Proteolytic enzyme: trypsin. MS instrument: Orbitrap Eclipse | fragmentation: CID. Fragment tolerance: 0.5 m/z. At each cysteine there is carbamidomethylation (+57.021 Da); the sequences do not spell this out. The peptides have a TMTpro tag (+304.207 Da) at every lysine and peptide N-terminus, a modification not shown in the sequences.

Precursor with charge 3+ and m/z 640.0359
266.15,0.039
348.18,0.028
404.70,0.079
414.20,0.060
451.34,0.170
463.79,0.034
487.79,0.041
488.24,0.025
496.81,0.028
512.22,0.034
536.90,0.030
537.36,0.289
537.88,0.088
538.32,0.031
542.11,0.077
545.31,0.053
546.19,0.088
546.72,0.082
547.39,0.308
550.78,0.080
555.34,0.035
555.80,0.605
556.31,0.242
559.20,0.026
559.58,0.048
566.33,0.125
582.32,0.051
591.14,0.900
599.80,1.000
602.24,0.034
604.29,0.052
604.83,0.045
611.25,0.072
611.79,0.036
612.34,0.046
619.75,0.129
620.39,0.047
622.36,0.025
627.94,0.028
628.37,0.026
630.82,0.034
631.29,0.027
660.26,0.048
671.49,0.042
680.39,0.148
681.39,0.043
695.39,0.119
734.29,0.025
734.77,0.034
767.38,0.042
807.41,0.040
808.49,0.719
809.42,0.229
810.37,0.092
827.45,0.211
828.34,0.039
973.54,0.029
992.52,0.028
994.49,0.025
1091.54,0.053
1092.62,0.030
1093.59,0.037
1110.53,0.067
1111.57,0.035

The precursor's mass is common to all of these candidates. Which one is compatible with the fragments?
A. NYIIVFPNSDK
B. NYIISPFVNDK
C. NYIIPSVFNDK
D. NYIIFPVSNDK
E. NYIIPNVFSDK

Which one? C, NYIIPSVFNDK.

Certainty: firm
Annotated peaks:
414.20,y4^2
451.34,y1
463.79,y5^2
496.81,b6^2
537.36,b7-18^2
546.19,b7^2
555.80,y7^2
566.33,y2
582.32,b2
619.75,b8^2
680.39,y3
681.39,y3 iso1
695.39,b3
808.49,b4
827.45,y4
828.34,y4 iso1
992.52,b6
1091.54,b7
1093.59,y7-17
1110.53,y7
1111.57,y7 iso1